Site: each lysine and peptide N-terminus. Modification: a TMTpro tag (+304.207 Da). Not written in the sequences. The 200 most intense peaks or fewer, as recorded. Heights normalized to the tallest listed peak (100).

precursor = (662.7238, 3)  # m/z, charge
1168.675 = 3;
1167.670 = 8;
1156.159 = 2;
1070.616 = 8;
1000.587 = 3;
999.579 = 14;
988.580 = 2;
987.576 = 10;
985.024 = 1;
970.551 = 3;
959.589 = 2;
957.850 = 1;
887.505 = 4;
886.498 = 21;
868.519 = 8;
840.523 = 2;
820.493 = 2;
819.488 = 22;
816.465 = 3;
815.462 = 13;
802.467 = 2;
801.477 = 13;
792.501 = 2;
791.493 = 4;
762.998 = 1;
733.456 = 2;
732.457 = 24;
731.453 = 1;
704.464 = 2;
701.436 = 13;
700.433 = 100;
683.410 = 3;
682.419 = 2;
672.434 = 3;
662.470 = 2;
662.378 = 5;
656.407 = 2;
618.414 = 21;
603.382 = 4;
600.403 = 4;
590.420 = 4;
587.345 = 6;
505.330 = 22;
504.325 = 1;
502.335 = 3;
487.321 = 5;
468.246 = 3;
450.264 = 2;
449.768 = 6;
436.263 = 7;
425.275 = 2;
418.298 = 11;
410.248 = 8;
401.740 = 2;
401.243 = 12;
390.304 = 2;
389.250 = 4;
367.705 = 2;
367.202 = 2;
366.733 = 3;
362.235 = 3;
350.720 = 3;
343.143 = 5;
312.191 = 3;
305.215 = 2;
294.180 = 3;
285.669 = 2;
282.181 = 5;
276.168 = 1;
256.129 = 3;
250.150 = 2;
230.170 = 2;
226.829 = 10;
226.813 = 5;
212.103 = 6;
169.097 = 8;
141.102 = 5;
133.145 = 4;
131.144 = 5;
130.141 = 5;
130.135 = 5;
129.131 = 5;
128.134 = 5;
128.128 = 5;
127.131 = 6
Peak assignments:
ion	m/z
y2 +TR	276.168
y3 +I	389.250
y4 +L	502.335
y5 +T	603.382
y6 +P	700.433
y6++	350.720
y7 +D	815.462
y8 +A	886.498
y9 +L	999.579
y10 +A	1070.616
y11 +P	1167.670
b1 +I	418.298
b2 +S	505.330
b3 +I	618.414
b4 +N	732.457
b5 +S	819.488
b7 +PA	987.576
y6-H2O	682.419
y6-NH3	683.410
b2-H2O	487.321
b3-H2O	600.403
b5-H2O	801.477
b5-NH3	802.467
b7-NH3	970.551
a1	390.304
a3	590.420
a4	704.464
a5	791.493
a7	959.589
internal PA-CO	141.102
internal PA	169.097
internal SPA	256.129
internal PAL	282.181
internal PTL-H2O	294.180
internal PTL	312.191
internal PTLI	425.275
internal PALAD	468.246
tag ion	305.215
tag reporter	127.131
tag reporter	128.128
tag reporter	128.134
tag reporter	129.131
tag reporter	130.135
tag reporter	130.141
tag reporter	131.144
tag reporter	133.145
y6 isotope	701.436
b4 isotope	733.456
a5 isotope	792.501
y7 isotope	816.465
b5 isotope	820.493
y8 isotope	887.505
b7 isotope	988.580
y9 isotope	1000.587
y11 isotope	1168.675
Peptide candidates:
#1 ISINSPALADPTLITR [99%]
Explained intensity: 79% | Cleavages seen: 14 of 15 | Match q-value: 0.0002 | Precursor neutral mass: 1985.150 Da

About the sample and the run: The peptides result from digestion with trypsin. Run on Orbitrap Fusion Lumos.